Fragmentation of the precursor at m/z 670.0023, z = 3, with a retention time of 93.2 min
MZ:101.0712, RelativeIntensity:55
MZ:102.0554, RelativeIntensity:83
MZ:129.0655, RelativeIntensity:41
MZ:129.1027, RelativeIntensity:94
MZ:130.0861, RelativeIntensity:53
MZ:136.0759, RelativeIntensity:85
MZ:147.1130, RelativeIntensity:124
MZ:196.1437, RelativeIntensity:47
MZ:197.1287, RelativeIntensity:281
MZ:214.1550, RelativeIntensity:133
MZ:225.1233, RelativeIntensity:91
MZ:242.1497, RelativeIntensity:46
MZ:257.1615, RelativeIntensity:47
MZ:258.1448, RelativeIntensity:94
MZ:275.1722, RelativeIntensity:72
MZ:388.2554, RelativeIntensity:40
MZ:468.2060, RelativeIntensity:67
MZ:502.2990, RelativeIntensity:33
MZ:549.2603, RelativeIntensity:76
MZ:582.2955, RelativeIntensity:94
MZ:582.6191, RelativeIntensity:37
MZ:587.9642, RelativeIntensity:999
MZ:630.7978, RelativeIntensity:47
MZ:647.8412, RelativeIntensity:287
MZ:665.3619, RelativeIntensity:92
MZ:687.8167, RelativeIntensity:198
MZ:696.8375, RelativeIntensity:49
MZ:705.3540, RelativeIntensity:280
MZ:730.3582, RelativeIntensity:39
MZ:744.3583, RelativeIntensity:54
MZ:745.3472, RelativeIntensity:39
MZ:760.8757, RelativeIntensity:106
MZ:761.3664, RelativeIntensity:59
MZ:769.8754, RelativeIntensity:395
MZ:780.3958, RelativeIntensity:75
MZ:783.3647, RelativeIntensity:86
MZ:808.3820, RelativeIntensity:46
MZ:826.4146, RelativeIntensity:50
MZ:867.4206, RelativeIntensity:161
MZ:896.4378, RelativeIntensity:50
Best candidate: [Carbamyl]-GKQLEDGRTLSDYNIQK (probable)
Formula: C84H138N26O31
Annotation: 769.88 = y13²⁺; 647.84 = y11²⁺; 705.35 = y12²⁺; 867.42 = y7; 214.16 = int QL-CO; 147.11 = y1; 760.88 = y13-H2O²⁺; 129.10 = y1-H2O; 258.14 = y2-NH3; 665.36 = y5; 136.08 = immonium Y; 102.06 = immonium E; 780.40 = y6; 275.17 = y2; 761.37 = y13-NH3²⁺; 101.07 = immonium Q; 130.09 = y1-NH3; 826.41 = y14²⁺; 696.84 = y12-NH3²⁺; 257.16 = y2-H2O; 242.15 = int QL; 388.26 = y3; 745.35 = b13-NH3²⁺; 502.30 = y4

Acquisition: Sample: Homo sapiens. Experimental condition: material: colorectal tissue, microdissected cells (FFPE); clinical group: cancer. The method of fragmentation was HCD.